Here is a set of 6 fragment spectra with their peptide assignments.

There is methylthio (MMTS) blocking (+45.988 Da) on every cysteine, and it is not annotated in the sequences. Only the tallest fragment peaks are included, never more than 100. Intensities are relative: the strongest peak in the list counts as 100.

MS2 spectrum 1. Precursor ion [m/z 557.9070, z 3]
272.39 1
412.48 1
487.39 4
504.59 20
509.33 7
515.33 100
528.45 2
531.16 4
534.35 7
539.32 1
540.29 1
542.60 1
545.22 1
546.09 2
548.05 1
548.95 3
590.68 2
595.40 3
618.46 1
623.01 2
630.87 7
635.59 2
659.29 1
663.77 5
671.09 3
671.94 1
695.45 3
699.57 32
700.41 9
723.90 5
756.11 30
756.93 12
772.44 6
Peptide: AGPGEASEPTDNHLCK [90%]
PTMs: only the fixed ones | Calculated monoisotopic mass: 1670.7029 Da | Backbone bonds with an ion: 7 of 15 | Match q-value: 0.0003 | Organism: Bemisia tabaci
Interpreted peaks: y8^2+ (487.39), y10^2+ (595.40), y11^2+ (630.87), y12^2+ (695.45), y13^2+ (723.90), y14^2+ (772.44), y14^3+ (515.33), y15^3+ (534.35), b8 (699.57), b8 13C (700.41)

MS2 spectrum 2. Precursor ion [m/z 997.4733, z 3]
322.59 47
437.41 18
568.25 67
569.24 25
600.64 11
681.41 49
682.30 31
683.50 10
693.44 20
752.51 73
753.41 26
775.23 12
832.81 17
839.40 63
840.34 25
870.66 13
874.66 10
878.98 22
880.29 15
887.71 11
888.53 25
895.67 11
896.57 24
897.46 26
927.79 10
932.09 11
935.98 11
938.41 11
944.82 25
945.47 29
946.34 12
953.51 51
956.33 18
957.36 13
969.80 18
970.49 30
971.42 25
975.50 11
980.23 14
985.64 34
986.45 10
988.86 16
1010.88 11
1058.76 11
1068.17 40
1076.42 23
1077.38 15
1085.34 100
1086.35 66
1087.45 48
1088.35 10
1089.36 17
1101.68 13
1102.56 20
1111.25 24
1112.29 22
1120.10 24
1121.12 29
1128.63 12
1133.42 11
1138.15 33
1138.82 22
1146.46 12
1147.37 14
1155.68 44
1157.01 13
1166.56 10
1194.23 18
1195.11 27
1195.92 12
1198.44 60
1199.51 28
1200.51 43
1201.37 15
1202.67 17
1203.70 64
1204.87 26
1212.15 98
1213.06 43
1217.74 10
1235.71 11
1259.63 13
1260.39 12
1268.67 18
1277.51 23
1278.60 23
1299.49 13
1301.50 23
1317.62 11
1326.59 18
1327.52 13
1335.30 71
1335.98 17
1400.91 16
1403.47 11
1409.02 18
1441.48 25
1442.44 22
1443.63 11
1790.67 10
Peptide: LKDAQNTNAMLTTFNELDMSAIMDFR [99%]
PTMs: none | Calculated monoisotopic mass: 2989.3984 Da | Backbone bonds with an ion: 16 of 25 | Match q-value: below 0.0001 | Organism: Bemisia tabaci
Interpreted peaks: y4 (568.25), y5 (681.41), y6 (752.51), y7 (839.40), y8 (970.49), y9 (1085.34), y10 (1198.44), y12 (1441.48), y15 (1790.67), y23^2+ (1317.62), b9 (956.33), b11 (1200.51), b12 (1301.50), b14^2+ (775.23), b15^2+ (832.81), b17^2+ (953.51), b18^2+ (1010.88), b19^2+ (1076.42), b20^2+ (1120.10), b21^2+ (1155.68), b22^2+ (1212.15), b23^2+ (1277.51), b24^2+ (1335.30), b25^2+ (1409.02), b9-18 (938.41), b23-18^2+ (1268.67), y4 13C (569.24), y7 13C (840.34), b9 13C (957.36), y9 13C (1086.35), y10 13C (1199.51), b11 13C (1201.37), y12 13C (1442.44)

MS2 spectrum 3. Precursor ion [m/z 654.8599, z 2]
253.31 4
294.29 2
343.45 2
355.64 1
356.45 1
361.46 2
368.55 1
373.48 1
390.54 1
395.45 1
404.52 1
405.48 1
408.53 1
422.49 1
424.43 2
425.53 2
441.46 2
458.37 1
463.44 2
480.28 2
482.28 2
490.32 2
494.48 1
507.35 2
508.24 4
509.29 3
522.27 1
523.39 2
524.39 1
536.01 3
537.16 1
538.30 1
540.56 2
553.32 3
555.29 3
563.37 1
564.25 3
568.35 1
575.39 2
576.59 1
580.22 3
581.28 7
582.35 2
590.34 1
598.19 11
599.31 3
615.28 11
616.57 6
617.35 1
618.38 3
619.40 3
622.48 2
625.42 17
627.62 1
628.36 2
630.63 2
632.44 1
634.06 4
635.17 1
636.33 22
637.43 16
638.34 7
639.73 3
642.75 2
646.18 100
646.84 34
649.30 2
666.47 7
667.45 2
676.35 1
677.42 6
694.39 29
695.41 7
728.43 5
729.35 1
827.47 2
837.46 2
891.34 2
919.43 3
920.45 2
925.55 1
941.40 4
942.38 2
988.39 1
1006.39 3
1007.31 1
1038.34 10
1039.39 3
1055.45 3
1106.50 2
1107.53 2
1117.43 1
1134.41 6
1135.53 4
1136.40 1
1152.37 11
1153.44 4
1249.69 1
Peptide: RPNNVIPQSQR [99%]
PTMs: none | Calculated monoisotopic mass: 1307.7058 Da | Backbone bonds with an ion: 8 of 10 | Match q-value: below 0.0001 | Organism: Bemisia tabaci
Interpreted peaks: y5 (615.28), y6 (728.43), y7 (827.47), y8 (941.40), y9 (1055.45), y10 (1152.37), b4 (482.28), b5 (581.28), b6 (694.39), b8 (919.43), b9 (1006.39), y5-17 (598.19), y9-17 (1038.34), b5-17 (564.25), b6-17 (677.42), a5 (553.32), parent-18^2+ (646.18), parent-17^2+ (646.84), b5 13C (582.35), y5-17 13C (599.31), b6 13C (695.41), y6 13C (729.35), b8 13C (920.45), y8 13C (942.38), b9 13C (1007.31), y9-17 13C (1039.39), y10 13C (1153.44)

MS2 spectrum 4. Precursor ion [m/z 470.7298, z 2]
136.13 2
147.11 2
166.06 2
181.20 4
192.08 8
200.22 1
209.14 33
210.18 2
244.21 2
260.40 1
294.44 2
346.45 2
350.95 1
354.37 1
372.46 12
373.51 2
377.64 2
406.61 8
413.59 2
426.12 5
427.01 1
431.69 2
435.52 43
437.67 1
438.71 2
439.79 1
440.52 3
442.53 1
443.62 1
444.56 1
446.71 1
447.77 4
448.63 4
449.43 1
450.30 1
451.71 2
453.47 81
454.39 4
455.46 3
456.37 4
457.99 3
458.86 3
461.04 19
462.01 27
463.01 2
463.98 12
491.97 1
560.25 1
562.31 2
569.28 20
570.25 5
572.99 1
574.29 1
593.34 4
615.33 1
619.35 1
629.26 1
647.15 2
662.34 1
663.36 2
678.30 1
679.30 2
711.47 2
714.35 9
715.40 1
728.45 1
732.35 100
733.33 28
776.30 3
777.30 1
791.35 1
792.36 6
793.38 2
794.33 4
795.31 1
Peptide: AHYTSSFK [99%]
PTMs: none | Calculated monoisotopic mass: 939.4450 Da | Backbone bonds with an ion: 4 of 7 | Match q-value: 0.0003 | Organism: Bemisia tabaci
Interpreted peaks: y5 (569.28), y6 (732.35), y7^2+ (435.52), b2 (209.14), b7 (794.33), y6-18 (714.35), b2-17 (192.08), b7-18 (776.30), a2 (181.20), parent-18^2+ (462.01), y5 13C (570.25), y6-18 13C (715.40), y6 13C (733.33), b7-18 13C (777.30), b7 13C (795.31)

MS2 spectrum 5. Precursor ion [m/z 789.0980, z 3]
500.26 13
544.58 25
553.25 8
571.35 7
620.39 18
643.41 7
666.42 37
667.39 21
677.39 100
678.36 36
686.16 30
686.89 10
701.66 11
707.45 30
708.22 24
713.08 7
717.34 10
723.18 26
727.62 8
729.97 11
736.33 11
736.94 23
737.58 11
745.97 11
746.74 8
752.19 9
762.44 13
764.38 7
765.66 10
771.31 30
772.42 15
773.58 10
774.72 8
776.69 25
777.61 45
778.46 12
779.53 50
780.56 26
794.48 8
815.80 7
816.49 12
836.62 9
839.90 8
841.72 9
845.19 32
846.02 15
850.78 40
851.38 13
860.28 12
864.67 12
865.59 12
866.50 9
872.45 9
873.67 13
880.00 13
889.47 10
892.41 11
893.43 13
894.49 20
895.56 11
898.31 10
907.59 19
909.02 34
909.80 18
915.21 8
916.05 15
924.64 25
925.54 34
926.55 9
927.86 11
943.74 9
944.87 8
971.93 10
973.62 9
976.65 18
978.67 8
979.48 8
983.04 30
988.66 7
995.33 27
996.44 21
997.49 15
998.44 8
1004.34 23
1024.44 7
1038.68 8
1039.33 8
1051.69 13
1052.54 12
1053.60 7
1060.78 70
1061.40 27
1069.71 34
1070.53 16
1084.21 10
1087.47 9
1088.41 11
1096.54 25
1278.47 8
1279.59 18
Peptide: NLPDLILDTPDAPTVLGNFLAR [90%]
PTMs: none | Calculated monoisotopic mass: 2364.2689 Da | Backbone bonds with an ion: 12 of 21 | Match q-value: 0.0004 | Organism: Bemisia tabaci
Interpreted peaks: y5 (620.39), y6 (677.39), y8 (889.47), y13^2+ (686.16), y14^2+ (736.33), y16^2+ (850.78), y20^2+ (1069.71), b5 (553.25), b6 (666.42), b7 (779.53), b8 (894.49), b12 (1278.47), b16^2+ (845.19), b17^2+ (873.67), b19^2+ (1004.34), b20^2+ (1060.78), b6 13C (667.39), y6 13C (678.36), b7 13C (780.56), b8 13C (895.56)

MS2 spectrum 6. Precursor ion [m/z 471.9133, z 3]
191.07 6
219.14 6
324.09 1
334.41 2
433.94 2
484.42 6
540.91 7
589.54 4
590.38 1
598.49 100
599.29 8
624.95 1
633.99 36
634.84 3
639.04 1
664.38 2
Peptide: FADLTSDEFLKK [99%]
PTMs: none | Calculated monoisotopic mass: 1412.7187 Da | Backbone bonds with an ion: 4 of 11 | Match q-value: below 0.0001 | Organism: Bemisia tabaci
Interpreted peaks: y8^2+ (484.42), y9^2+ (540.91), y10^2+ (598.49), y11^2+ (633.99), b2 (219.14), y10-18^2+ (589.54), a2 (191.07)

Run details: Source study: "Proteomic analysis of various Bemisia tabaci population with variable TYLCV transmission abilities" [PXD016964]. Taxonomy: Bemisia tabaci. Experimental condition: material: whole adult insects; medium: cotton seedlings. Peptides were generated by digestion with trypsin. The mass spectrometer was LTQ Orbitrap Velos. MS2 resolution: low (0.5 m/z tolerance).